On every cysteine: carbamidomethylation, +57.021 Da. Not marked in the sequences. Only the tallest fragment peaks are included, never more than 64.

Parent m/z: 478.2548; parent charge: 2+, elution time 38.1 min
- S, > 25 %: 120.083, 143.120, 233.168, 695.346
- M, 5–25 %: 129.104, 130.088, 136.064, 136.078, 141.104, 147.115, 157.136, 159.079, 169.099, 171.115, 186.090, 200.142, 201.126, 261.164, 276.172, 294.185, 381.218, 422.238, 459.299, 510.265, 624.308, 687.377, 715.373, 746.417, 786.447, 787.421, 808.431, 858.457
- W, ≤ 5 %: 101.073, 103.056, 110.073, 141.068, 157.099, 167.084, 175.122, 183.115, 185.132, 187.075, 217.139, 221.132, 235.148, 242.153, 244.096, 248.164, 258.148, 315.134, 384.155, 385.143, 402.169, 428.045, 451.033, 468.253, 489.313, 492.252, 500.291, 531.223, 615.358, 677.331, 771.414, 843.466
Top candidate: FIANESFK - confident
Explained intensity: 61%
Bonds covered: 7 of 7
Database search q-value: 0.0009
Source protein: Putative magnesium efflux pump (yhdP, A0A2X0RRQ0)
Protein positions: 185-192
Observed mass: 954.495 Da
Residues the ladder does not order: none
What each peak is: 147.115 = y1 +K; 294.185 = y2 +F; 381.218 = y3 +S; 510.265 = y4 +E; 624.308 = y5 +N; 695.346 = y6 +A; 808.431 = y7 +I; 261.164 = b2 +FI; 129.104 = y1-H2O; 130.088 = y1-NH3; 492.252 = y4-H2O; 677.331 = y6-H2O; 233.168 = a2; 157.136 = internal IA-CO; 185.132 = internal IA; 186.090 = internal AN; 244.096 = internal NE; 315.134 = internal ANE; 402.169 = internal ANES; 120.083 = immonium F

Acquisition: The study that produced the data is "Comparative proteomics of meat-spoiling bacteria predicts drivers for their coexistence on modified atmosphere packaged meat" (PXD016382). Sample conditions: material: bacterial cells; medium: meat simulation medium; time: exponential growth phase. The proteins underwent trypsin digestion. Peptides were fragmented with HCD and the spectra were recorded on Q Exactive HF-X.